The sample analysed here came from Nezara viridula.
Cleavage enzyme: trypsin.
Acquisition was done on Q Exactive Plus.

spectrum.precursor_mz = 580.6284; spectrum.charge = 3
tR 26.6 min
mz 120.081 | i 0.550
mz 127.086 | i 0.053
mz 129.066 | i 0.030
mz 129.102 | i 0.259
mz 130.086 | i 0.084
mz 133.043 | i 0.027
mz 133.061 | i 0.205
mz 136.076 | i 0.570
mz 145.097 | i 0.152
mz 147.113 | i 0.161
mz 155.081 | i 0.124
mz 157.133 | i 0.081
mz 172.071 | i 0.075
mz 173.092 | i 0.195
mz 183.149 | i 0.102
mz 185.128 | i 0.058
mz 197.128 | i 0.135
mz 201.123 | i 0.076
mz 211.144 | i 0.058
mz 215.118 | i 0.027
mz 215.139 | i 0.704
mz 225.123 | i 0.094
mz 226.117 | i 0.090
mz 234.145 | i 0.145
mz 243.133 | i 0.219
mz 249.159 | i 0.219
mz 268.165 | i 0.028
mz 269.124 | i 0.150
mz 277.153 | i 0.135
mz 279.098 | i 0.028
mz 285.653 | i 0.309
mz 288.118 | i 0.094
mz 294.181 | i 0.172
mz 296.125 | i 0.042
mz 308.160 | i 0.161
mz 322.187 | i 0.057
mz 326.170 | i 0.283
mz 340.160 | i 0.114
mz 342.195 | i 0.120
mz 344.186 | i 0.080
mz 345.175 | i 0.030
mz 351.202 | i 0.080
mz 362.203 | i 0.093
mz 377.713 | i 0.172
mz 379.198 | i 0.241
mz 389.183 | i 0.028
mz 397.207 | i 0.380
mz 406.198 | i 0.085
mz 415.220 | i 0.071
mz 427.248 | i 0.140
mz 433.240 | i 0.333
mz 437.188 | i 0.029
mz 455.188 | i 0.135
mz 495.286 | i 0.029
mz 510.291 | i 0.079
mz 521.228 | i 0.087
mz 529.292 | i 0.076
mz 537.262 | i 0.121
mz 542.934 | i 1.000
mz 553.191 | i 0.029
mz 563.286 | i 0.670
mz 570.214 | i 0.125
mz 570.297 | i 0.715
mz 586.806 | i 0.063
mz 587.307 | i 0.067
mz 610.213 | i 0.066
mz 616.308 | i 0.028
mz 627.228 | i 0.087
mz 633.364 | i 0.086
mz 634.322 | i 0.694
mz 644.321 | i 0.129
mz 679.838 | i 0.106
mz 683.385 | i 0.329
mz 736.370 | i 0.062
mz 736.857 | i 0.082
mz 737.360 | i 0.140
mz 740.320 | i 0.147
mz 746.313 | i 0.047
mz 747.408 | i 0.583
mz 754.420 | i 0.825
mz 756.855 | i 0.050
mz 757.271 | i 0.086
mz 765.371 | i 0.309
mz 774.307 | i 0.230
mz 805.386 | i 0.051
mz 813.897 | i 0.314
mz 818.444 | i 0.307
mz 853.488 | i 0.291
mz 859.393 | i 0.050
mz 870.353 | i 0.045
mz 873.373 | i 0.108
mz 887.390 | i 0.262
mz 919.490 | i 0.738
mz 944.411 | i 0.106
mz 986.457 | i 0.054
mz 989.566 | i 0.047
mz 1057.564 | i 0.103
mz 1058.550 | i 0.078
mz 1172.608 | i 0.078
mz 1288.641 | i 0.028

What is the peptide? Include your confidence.
IPGNADDGFVAIHAQSK - almost certain, 99%

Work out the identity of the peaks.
{"120.081": "immonium F", "129.102": "y1-H2O", "130.086": "y1-NH3", "147.113": "y1", "173.092": "y3-NH3²⁺", "183.149": "a2", "211.144": "b2", "234.145": "y2", "268.165": "b3", "269.124": "int PGN", "285.653": "y5²⁺", "322.187": "int AIH", "340.160": "int PGNA", "342.195": "y6²⁺", "345.175": "y3-NH3", "362.203": "y3", "377.713": "y7²⁺", "427.248": "y8²⁺", "433.240": "y4", "455.188": "int PGNAD", "529.292": "y10²⁺", "542.934": "y16³⁺", "570.214": "int PGNADD", "570.297": "y5", "586.806": "y11²⁺", "587.307": "y11²⁺+i", "644.321": "y12²⁺", "679.838": "y13²⁺", "683.385": "y6", "736.857": "y14²⁺", "737.360": "y14²⁺+i", "740.320": "b8", "754.420": "y7", "756.855": "y15-NH3²⁺", "765.371": "y15²⁺", "805.386": "y16-NH3²⁺", "813.897": "y16²⁺", "853.488": "y8", "859.393": "a9", "887.390": "b9", "986.457": "b10", "1172.608": "y11"}
Another precursor seems to contribute: EITALAPSTMK/2 at m/z 581.31, with b2 243.133, y3 379.198, b4 415.220, y5 563.286, y6 634.322, y7 747.408, y8 818.444, y9 919.490